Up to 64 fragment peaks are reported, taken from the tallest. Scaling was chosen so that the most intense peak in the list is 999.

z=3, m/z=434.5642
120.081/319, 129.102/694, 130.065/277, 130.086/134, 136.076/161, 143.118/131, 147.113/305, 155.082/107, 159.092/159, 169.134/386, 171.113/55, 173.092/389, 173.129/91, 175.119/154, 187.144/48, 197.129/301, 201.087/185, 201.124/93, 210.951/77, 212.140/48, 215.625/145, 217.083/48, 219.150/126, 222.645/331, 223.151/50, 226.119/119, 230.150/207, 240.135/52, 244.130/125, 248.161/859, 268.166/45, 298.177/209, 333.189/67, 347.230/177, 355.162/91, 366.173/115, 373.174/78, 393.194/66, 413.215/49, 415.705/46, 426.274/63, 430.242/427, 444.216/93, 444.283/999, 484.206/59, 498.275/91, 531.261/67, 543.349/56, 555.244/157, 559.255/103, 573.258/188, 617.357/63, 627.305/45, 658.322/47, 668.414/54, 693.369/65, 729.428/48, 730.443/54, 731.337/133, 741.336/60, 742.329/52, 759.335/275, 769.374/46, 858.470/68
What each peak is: none
Best candidate: unassigned

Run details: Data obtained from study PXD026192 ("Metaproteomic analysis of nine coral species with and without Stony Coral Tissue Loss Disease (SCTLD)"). Metaproteomic survey of the coral holobiont in nine reef-building coral species sampled as apparently healthy colonies or colonies with Stony Coral Tissue Loss Disease (SCTLD), to find molecular traits of disease progression shared across species. The runs here cover six species. Sample conditions: organism: Pseudodiploria strigosa; material: coral nubbin (tissue with skeleton). The sample was digested using trypsin. Mass spectrometer used: Orbitrap Fusion Lumos.